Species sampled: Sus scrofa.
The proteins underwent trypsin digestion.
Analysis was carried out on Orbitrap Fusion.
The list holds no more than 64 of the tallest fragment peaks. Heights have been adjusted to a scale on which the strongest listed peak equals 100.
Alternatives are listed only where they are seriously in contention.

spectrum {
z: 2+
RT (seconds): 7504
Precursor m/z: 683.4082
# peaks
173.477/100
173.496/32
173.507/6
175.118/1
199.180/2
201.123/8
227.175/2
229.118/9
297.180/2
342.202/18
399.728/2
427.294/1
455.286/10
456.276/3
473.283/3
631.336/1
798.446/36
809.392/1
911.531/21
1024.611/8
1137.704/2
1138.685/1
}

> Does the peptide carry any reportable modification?
No modifications to list.

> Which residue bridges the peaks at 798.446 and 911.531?
The match is leucine or isoleucine (L/I): gap 113.085, residue mass 113.084.

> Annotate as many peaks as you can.
175.118 y1 +R
473.283 y4 +LAN
798.446 y7 +PLD
399.728 y7^2
911.531 y8 +L
1024.611 y9 +I
1137.704 y10 +L
229.118 b2 +DI
342.202 b3 +L
455.286 b4 +I
201.123 a2
427.294 a4
199.180 internal IL-CO
227.175 internal IL

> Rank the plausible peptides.
- DILILPLDLANR 99%

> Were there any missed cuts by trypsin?
The peptide contains none.